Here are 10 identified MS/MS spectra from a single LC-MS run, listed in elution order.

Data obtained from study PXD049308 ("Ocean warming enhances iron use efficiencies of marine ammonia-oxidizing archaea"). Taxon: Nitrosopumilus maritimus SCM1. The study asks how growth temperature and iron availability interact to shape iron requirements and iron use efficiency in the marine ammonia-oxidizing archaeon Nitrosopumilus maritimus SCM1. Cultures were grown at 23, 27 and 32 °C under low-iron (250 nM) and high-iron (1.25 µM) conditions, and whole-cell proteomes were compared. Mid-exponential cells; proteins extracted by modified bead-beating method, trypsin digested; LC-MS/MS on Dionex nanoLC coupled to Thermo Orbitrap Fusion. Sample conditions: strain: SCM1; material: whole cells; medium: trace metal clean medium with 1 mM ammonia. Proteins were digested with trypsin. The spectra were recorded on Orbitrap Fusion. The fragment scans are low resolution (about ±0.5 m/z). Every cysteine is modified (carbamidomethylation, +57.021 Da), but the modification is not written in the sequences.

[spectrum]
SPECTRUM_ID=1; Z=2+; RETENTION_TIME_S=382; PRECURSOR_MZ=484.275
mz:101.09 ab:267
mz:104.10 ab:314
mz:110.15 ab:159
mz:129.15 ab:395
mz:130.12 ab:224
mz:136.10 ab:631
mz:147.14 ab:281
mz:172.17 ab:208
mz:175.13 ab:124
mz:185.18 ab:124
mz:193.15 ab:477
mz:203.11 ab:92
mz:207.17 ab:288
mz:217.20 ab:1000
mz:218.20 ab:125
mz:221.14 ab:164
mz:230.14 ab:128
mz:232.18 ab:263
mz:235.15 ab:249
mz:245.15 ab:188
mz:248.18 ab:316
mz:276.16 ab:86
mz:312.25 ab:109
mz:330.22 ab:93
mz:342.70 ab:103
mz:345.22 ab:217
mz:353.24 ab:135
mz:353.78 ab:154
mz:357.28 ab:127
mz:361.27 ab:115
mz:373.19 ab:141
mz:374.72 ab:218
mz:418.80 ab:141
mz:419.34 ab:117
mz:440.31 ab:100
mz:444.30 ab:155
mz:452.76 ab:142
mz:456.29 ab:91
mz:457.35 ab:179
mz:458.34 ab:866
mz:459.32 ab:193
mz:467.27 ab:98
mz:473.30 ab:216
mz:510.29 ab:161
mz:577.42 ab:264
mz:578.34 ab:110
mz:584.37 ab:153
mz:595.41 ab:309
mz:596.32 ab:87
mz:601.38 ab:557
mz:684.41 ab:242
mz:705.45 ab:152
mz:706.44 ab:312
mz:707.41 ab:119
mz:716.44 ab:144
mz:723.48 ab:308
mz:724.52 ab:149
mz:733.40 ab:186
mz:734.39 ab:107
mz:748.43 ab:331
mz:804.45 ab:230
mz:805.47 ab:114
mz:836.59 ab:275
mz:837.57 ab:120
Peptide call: MLQHPLTK
Chance of being right: 99%
Matched intensity: 47%
Species: Nitrosopumilus maritimus
Explained peaks: a2 (217.20), y4 (458.34), y1-18 (129.15), y2 (248.18), y6-17 (706.44), y5 (595.41), y6 (723.48), y1 (147.14), y7 (836.59), y5-18 (577.42), b7-17 (804.45), a3 (345.22), y4 M+1 (459.32), b2 (245.15), b4 (510.29), immonium H (110.15), y6-18 (705.45), y6 M+1 (724.52), b3 (373.19), y7^2 (418.80), y7 M+1 (837.57), y6-17 M+1 (707.41), y3 (361.27), b7-17 M+1 (805.47), y4-18 (440.31), y5 M+1 (596.32)

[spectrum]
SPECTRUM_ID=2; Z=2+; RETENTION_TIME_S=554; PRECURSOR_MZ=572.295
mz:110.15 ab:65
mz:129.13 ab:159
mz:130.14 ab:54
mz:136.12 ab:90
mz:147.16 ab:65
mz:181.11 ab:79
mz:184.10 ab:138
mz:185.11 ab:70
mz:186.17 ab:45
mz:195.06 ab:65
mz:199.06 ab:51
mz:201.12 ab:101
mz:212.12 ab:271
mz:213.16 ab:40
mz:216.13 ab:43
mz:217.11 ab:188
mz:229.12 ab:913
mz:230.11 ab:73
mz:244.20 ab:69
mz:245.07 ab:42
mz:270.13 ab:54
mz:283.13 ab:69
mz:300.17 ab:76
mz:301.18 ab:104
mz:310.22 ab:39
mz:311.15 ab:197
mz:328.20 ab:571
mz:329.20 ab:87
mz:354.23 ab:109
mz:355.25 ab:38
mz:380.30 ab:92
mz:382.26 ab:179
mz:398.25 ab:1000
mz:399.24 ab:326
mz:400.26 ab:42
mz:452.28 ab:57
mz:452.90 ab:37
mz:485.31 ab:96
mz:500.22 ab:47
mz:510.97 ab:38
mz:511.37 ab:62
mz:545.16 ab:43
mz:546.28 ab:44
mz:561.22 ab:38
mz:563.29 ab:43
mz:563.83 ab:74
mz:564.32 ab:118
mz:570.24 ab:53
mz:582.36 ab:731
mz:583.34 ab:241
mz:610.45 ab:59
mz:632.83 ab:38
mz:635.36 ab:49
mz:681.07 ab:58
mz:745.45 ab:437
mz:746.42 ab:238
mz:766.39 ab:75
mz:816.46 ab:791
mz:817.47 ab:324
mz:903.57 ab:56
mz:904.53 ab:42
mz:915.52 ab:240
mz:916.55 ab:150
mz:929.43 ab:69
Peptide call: NNVAYPSPPGK
Chance of being right: 99%
Matched intensity: 72%
Species: Nitrosopumilus maritimus
Explained peaks: y4 (398.25), b2 (229.12), y8 (816.46), y6 (582.36), b3 (328.20), y7 (745.45), y8 M+1 (817.47), b2-17 (212.12), y6 M+1 (583.34), y9 (915.52), b7 (746.42), b3-17 (311.15), b4-17 (382.26), y1-18 (129.13), y9 M+1 (916.55), y3 (301.18), a2 (201.12), y5 (485.31), y4-18 (380.30), immonium Y (136.12), a3 (300.17), y1 (147.16), precursor-18^2 (563.29), b3-18 (310.22)

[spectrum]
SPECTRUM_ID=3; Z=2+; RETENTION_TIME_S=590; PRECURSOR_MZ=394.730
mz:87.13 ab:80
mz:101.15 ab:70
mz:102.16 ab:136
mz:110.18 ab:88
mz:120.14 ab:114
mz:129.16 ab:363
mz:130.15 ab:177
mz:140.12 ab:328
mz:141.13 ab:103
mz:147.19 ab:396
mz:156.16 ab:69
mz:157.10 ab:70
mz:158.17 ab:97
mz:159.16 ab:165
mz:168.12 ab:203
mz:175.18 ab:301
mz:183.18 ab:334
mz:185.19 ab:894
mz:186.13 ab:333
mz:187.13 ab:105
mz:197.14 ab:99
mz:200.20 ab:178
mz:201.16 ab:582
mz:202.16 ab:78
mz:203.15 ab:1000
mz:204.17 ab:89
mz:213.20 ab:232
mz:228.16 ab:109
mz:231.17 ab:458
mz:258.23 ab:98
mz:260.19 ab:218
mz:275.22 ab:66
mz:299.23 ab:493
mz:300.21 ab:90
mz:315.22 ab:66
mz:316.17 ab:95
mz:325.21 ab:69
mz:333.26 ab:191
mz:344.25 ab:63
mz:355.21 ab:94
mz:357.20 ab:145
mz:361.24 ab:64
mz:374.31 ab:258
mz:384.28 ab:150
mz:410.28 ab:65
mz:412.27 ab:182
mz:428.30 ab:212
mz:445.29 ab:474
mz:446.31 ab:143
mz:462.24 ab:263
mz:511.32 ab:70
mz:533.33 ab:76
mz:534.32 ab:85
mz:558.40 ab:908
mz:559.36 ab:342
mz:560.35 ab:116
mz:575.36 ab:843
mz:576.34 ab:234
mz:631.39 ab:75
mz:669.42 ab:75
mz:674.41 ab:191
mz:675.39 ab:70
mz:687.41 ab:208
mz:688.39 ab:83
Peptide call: TELANLK
Chance of being right: 99%
Matched intensity: 41%
Species: Nitrosopumilus maritimus
Explained peaks: a2 (203.15), y5 (558.40), y4 (445.29), b2 (231.17), y1 (147.19), y1-18 (129.16), y5 M+1 (559.36), y3 (374.31), b2-18 (213.20), y2 (260.19), y4-17 (428.30), y6 (687.41), y3-17 (357.20), y4 M+1 (446.31), a3 (316.17), y6 M+1 (688.39), y6-18 (669.42), b5-18 (511.32), b3 (344.25)

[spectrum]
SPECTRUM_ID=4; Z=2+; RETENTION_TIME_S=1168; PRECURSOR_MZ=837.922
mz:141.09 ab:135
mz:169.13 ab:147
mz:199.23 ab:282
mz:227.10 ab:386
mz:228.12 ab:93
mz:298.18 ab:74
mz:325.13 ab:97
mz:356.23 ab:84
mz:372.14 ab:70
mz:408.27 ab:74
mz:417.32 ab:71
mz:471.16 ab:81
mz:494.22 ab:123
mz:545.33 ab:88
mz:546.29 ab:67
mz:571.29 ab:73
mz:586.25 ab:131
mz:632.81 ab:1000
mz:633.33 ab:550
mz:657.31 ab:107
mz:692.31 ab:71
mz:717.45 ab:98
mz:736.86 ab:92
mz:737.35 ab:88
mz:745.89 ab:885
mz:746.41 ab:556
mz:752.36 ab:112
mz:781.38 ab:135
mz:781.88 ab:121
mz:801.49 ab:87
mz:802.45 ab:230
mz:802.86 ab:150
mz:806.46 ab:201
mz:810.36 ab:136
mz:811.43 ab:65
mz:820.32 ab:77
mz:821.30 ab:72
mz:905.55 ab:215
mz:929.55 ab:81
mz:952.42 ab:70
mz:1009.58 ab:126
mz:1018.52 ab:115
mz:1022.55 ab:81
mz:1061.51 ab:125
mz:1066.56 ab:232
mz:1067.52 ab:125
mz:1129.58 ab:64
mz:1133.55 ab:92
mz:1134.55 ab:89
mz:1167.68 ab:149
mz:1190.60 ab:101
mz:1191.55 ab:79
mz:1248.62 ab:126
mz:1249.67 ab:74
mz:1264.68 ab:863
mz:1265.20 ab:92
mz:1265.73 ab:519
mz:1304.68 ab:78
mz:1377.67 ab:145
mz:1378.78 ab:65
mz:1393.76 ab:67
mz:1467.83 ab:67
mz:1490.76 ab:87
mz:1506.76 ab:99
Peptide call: IAPEPTGGSEELGVYR
Chance of being right: 99%
Matched intensity: 37%
Species: Nitrosopumilus maritimus
Explained peaks: y12^2 (632.81), y14^2 (745.89), y12 (1264.68), y10 (1066.56), y11 (1167.68), b9 (810.36), y15^2 (781.38), y9 (1009.58), y10 M+1 (1067.52), y4 (494.22), y14 (1490.76), y8 (952.42), y13 (1393.76), b9 M+1 (811.43)

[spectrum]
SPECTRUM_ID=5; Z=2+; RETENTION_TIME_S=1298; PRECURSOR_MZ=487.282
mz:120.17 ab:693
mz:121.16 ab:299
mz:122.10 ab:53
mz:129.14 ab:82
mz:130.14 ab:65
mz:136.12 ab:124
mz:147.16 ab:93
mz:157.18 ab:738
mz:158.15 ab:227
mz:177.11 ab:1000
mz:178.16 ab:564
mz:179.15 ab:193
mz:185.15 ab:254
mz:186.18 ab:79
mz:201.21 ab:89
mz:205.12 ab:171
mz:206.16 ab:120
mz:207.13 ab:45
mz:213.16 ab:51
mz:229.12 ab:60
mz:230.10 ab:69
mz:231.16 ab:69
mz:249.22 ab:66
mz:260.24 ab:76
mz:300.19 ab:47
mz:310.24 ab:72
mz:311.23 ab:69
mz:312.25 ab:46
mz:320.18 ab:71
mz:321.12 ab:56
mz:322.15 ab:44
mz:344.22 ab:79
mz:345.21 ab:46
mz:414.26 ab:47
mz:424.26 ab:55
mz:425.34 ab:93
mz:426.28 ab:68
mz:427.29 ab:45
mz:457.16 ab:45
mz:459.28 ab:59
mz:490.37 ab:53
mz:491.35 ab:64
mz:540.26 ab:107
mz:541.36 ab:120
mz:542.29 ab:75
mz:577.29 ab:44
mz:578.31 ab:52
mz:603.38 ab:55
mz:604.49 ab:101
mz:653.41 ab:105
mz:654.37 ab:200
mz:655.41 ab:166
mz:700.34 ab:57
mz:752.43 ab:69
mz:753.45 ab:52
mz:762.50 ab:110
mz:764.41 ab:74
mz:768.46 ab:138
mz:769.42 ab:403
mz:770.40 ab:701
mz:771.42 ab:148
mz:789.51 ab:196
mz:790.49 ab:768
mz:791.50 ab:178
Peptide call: AIGELTELK
Chance of being right: 90%
Matched intensity: 15%
Species: Nitrosopumilus maritimus
Explained peaks: a2 (157.18), b2 (185.15), y7 (789.51), y1 (147.16), y1-18 (129.14), y2 (260.24), y5 (603.38), y4 (490.37)

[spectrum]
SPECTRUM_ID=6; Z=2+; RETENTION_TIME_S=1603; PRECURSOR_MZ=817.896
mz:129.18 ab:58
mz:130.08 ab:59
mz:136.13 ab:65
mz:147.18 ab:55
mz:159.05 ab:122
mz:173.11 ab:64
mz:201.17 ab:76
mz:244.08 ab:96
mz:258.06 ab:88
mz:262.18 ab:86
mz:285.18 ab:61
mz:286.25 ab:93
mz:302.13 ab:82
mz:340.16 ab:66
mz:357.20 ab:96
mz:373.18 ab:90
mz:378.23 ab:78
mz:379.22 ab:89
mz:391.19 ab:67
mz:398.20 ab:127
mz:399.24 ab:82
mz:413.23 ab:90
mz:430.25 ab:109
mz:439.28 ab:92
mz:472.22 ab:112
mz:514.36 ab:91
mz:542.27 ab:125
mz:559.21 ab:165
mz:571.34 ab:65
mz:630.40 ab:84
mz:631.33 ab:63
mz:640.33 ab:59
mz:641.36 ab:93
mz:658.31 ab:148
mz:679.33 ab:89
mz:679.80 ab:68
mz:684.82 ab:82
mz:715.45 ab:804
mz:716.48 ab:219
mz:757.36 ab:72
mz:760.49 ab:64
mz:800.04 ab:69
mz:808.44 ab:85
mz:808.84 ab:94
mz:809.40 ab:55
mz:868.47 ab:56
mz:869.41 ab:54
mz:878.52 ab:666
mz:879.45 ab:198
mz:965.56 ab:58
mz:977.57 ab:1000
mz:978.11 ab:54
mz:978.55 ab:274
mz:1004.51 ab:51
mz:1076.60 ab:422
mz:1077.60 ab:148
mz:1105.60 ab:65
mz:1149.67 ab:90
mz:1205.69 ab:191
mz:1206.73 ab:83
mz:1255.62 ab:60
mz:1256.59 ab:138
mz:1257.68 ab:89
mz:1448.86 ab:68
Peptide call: WDQEVVYPNIESR
Chance of being right: 99%
Matched intensity: 63%
Species: Nitrosopumilus maritimus
Explained peaks: y8 (977.57), y6 (715.45), y7 (878.52), y9 (1076.60), y6 M+1 (716.48), y7 M+1 (879.45), y10 (1205.69), b4 (559.21), b5 (658.31), y9 M+1 (1077.60), b4-17 (542.27), b3 (430.25), precursor-18^2 (808.84), b5-17 (641.36), y3-18 (373.18), b3-17 (413.23), y2 (262.18), a5 (630.40), y10 M+1 (1206.73), b2 (302.13), b6 (757.36), y12 (1448.86), y3 (391.19), immonium Y (136.13), b2-17 (285.18), b5-18 (640.33)

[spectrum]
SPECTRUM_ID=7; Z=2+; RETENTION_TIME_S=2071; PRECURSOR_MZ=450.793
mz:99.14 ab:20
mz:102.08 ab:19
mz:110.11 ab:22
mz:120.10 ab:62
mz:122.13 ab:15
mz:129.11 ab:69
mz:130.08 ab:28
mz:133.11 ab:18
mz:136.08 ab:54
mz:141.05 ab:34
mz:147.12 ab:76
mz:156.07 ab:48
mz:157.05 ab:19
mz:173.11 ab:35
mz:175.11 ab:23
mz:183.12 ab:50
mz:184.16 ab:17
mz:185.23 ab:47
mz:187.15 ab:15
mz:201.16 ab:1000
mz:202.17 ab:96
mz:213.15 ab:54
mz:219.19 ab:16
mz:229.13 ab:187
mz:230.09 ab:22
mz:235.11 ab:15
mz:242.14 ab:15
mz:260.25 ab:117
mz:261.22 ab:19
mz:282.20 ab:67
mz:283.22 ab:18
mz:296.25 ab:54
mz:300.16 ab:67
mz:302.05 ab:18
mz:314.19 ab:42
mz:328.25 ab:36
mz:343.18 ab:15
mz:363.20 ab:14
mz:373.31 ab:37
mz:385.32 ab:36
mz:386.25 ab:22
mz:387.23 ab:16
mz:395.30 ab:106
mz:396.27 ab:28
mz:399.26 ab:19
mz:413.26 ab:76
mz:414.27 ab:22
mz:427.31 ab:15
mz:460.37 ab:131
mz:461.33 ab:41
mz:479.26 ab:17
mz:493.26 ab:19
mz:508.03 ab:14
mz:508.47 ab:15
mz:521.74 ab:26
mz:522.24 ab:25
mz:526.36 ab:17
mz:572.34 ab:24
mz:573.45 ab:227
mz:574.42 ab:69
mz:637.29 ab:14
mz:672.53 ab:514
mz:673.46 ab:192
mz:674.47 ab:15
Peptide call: DIVLSIIK
Chance of being right: 99%
Matched intensity: 65%
Species: Nitrosopumilus maritimus
Explained peaks: a2 (201.16), y6 (672.53), y5 (573.45), y6 M+1 (673.46), b2 (229.13), y4 (460.37), y2 (260.25), y1 (147.12), y1-18 (129.11), y5 M+1 (574.42), a3 (300.16), y4 M+1 (461.33), y3 (373.31), b3 (328.25)

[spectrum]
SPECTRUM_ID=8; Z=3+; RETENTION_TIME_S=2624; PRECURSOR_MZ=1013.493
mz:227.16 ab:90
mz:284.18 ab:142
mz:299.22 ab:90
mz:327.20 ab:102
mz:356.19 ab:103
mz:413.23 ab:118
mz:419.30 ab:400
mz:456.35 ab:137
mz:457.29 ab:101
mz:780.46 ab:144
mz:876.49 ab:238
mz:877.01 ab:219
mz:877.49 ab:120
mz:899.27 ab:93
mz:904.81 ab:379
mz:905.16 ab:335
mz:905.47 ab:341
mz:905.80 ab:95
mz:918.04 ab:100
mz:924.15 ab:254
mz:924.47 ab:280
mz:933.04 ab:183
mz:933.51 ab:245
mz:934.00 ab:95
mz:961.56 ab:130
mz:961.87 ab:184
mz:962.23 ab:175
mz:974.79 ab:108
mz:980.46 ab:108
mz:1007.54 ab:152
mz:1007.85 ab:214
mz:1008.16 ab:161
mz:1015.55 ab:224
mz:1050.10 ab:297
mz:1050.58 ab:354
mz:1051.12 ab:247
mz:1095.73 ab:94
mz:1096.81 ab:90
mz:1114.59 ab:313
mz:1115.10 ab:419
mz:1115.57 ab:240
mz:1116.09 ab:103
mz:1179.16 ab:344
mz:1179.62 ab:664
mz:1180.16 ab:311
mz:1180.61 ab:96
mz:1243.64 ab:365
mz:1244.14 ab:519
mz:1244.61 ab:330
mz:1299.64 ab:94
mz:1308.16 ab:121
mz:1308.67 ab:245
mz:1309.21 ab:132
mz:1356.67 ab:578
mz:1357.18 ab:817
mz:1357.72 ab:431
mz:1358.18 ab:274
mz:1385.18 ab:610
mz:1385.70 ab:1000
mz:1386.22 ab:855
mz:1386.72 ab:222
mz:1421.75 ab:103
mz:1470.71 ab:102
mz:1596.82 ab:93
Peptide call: VGIGPEEEEAYLRPETCQSIFVDFPR
Chance of being right: 90%
Matched intensity: 30%
Species: Nitrosopumilus maritimus
Explained peaks: y23^2 (1385.18), y22^2 (1356.67), y3 (419.30), y22^3 (904.81), y20^2 (1243.64), y19^2 (1179.16), y18^2 (1114.59), y17^2 (1050.10), y15-18^2 or y23^3 (924.15), y14^2 or y7-17 (876.49), precursor-18^3 (1007.85), y15^2 (933.04), y6 (780.46), y24^3 (961.56), y21^2 (1308.16), y8 (980.46), b4 (327.20), a4 (299.22)

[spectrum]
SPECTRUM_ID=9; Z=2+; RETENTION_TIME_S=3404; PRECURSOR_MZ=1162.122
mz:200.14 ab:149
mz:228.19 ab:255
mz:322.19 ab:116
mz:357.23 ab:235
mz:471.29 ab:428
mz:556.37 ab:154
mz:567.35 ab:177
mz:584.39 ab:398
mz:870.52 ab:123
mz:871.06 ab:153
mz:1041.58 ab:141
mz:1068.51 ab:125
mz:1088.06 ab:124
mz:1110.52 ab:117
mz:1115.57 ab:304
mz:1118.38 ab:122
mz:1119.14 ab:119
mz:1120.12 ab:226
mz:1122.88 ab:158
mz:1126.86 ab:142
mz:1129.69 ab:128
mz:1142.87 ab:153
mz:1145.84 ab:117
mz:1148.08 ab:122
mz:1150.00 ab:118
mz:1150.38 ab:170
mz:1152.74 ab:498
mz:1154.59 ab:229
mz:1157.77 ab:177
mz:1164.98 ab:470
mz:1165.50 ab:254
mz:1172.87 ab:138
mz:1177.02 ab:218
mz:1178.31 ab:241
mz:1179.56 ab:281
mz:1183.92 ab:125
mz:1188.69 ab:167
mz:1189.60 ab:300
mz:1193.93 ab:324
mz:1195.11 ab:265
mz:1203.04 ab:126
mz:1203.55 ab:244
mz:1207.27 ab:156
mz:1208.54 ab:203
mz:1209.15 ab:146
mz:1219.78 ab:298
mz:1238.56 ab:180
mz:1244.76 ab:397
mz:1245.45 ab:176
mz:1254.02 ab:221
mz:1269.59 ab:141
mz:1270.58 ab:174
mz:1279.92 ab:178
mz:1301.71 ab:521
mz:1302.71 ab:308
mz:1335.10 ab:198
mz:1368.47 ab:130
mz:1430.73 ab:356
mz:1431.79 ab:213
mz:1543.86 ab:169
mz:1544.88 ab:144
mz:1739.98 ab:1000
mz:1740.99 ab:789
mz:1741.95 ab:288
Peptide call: NLENIPVIEGPTINSLIEAMR
Chance of being right: 90%
Matched intensity: 43%
Species: Nitrosopumilus maritimus
Explained peaks: y16 (1739.98), y16 M+1 (1740.99), y12 (1301.71), precursor-18^2 (1152.74), b4 (471.29), b5 (584.39), y11 (1244.76), y13 (1430.73), y12 M+1 (1302.71), b2 (228.19), b3 (357.23), y13 M+1 (1431.79), b5-17 (567.35), y14 (1543.86), a5 (556.37), a2 (200.14), y14 M+1 (1544.88), y10-18 (1129.69), y16^2 (870.52)

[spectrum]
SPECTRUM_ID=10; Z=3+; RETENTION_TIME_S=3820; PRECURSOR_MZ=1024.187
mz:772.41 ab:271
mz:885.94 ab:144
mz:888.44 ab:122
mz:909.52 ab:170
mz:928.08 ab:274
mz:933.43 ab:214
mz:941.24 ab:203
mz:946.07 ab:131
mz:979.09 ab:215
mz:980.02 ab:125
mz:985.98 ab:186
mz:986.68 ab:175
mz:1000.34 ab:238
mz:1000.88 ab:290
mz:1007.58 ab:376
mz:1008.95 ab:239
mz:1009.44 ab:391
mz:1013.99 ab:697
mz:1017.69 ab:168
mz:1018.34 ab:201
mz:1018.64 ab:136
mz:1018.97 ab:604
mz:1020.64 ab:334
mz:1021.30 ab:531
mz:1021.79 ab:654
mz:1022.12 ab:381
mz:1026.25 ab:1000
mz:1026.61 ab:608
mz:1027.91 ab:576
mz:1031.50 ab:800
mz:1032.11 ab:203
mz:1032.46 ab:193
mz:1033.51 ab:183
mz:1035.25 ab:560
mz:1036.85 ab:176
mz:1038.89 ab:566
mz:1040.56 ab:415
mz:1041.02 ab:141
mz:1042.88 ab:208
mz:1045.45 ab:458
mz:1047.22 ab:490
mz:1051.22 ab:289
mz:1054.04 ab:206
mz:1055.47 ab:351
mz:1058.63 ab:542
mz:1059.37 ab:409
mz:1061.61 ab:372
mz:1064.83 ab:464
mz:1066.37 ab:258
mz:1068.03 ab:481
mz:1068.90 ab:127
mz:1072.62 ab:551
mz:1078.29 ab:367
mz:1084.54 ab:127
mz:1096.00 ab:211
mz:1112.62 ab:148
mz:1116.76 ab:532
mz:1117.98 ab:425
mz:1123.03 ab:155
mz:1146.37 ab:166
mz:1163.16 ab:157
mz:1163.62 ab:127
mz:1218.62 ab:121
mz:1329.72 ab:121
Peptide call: QVWGFQTGPLWGAYSEQIHLPEVNVSK
Chance of being right: 90%
Matched intensity: 6%
Species: Nitrosopumilus maritimus
Explained peaks: y7 (772.41), y17^2 (979.09), precursor-18^3 (1018.34), y21^2 (1163.16), y20^2 (1112.62), y16^2 (885.94), y19^2 or b19-18^2 (1084.54)